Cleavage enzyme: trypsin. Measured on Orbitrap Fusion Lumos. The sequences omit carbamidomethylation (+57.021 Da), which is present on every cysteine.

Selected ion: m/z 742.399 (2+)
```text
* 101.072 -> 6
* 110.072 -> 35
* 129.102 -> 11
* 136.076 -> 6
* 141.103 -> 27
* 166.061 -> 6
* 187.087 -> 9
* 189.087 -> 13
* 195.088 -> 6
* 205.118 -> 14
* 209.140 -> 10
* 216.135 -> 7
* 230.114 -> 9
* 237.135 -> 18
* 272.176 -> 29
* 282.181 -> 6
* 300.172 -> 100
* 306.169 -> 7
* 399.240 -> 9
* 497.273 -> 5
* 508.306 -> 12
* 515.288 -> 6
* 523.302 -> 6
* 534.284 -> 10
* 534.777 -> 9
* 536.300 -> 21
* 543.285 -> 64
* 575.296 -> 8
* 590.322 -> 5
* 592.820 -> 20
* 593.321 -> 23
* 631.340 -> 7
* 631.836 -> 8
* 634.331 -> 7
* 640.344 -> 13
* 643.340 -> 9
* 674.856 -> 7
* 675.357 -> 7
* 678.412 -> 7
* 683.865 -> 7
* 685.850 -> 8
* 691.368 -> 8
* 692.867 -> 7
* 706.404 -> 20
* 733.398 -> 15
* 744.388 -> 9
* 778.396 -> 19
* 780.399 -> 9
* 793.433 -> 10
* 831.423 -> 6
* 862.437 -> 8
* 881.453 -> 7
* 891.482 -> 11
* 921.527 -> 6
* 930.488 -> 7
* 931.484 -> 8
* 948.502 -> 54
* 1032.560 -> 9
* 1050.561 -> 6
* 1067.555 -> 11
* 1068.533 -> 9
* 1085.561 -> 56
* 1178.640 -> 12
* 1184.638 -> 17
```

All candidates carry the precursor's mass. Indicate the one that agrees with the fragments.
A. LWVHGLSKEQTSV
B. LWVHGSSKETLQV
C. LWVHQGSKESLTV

Final answer: A, LWVHGLSKEQTSV.

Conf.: near certain, 99%
Ions assigned: 101.072 immonium Q, 110.072 immonium H, 189.087 int. TS, 195.088 int. HG, 205.118 y2, 209.140 int. VH-CO, 216.135 int. SK, 230.114 int. QT, 237.135 int. VH, 272.176 a2, 300.172 b2, 306.169 y3, 399.240 b3, 508.306 a4, 534.284 y10-H2O++, 534.777 y10-NH3++, 536.300 b4, 543.285 y10++, 592.820 y11++, 593.321 b5, 631.340 b11-H2O++, 631.836 b11-NH3++, 640.344 b11++, 674.856 b12-H2O++, 675.357 b12-H2O++ isotope, 678.412 a6, 683.865 b12++, 691.368 y6, 706.404 b6, 733.398 prec-H2O++, 778.396 y7, 793.433 b7, 891.482 y8, 921.527 b8, 930.488 y9-H2O, 931.484 y9-NH3, 948.502 y9, 1032.560 b9-H2O, 1067.555 y10-H2O, 1068.533 y10-NH3, 1085.561 y10, 1178.640 b10, 1184.638 y11